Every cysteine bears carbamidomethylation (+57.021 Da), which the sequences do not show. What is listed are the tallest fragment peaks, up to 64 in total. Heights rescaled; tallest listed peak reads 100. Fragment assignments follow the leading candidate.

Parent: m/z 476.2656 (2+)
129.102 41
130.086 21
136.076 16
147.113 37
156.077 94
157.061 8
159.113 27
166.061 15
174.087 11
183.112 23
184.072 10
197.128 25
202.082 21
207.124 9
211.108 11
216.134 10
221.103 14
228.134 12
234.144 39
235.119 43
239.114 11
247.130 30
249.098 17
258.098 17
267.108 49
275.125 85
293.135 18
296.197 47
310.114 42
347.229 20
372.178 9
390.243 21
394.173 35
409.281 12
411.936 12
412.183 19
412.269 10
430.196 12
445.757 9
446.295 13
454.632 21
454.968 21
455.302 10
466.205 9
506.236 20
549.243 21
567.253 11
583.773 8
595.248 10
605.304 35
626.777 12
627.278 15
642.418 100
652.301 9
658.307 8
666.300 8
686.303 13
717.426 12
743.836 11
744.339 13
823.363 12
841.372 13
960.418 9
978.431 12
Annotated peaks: 147.113 y(1) +K | 234.144 y(2) +S | 347.229 y(3) +I | 446.295 y(4) +V | 642.418 y(6) +PV | 390.243 y(7)^2+ +H | 310.114 b(2) +[Carbamyl]-EH | 506.236 b(4) +PV | 605.304 b(5) +V | 129.102 y(1)-18 | 130.086 y(1)-17 | 216.134 y(2)-18 | 296.197 int. PVV | 409.281 int. PVVI
Match: [Carbamyl]-EHPVVISK [fairly confident]
Mods: carbamylation on the N-terminus
Calculated monoisotopic mass: 950.5185 Da
Error: -2.0 ppm
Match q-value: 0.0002
Protein's organism: Trichoplusia ni
Neutral mass: 950.517 Da

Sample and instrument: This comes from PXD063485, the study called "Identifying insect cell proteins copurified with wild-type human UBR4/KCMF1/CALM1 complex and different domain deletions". The sample comes from Trichoplusia ni. Enzyme used for proteolysis: trypsin. Instrument: Orbitrap Exploris 480 (fragmentation by HCD).